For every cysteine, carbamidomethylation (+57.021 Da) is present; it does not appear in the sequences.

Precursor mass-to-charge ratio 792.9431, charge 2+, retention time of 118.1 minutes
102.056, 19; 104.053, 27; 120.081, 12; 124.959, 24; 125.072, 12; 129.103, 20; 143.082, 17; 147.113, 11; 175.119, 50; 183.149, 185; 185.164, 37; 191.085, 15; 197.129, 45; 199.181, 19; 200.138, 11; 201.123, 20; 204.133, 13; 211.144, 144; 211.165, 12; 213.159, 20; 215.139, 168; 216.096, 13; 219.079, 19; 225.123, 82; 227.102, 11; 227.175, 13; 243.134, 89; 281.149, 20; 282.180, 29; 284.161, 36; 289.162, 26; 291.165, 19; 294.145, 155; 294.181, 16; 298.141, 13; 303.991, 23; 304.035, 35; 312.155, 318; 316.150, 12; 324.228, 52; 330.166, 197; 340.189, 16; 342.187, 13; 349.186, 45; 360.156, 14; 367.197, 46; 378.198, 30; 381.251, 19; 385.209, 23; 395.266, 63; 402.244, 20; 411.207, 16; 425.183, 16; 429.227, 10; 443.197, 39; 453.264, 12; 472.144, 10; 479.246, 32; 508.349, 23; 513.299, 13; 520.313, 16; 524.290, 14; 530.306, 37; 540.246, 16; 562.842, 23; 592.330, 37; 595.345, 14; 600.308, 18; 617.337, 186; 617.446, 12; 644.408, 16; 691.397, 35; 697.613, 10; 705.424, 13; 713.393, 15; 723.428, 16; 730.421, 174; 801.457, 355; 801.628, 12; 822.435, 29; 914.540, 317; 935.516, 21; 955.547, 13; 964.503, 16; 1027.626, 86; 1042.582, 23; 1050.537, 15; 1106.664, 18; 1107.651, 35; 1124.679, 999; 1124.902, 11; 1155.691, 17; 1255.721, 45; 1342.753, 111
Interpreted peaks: {"y1": 175.119, "y2": 289.162, "y3": 402.244, "y4": 530.306, "y5": 617.337, "y6": 730.421, "y7": 801.457, "y8": 914.540, "y9": 1027.626, "y10": 1124.679, "y10++": 562.842, "y11": 1255.721, "y12": 1342.753, "b2": 243.134, "b3": 330.166, "y5-NH3": 600.308, "y6-NH3": 713.393, "y10-H2O": 1106.664, "y10-NH3": 1107.651, "b2-H2O": 225.123, "b3-H2O": 312.155, "b4-H2O": 443.197, "b5-H2O": 540.246, "a1": 102.056, "a2": 215.139, "internal-PI-CO": 183.149, "internal-SM-CO": 191.085, "internal-II-CO": 199.181, "internal-LS": 201.123, "internal-PI": 211.144, "internal-SQ": 216.096, "internal-SM": 219.079, "internal-II": 227.175, "internal-PII": 324.228, "internal-MPI": 342.187, "internal-PIIA": 395.266, "internal-PIIAL": 508.349, "imm(M)": 104.053}
Candidates:
#1 ELSMPIIALSQLNR, 99%
Modified residues: none | Formula: C69H121N19O21S | Calculated monoisotopic mass: 1583.8705 Da | Matched intensity: 76% | Cleavages seen: 12 of 13 | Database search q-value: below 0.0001 | Observed mass: 1583.872 Da | Order taken from the database: E1-L2

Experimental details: In terms of species, the sample is from Helicobacter cinaedi CCUG 18818 = ATCC BAA-847. Proteome of Helicobacter cinaedi strain BAA-847 was profiled under standard culture conditions and after 24 h infection of M1-type macrophages derived from donor blood, to find proteins linked to pathogenicity and foam cell formation. The sample: strain: ATCC BAA-847. Proteolytic enzyme: trypsin. What were the spectra measured on? Q Exactive HF.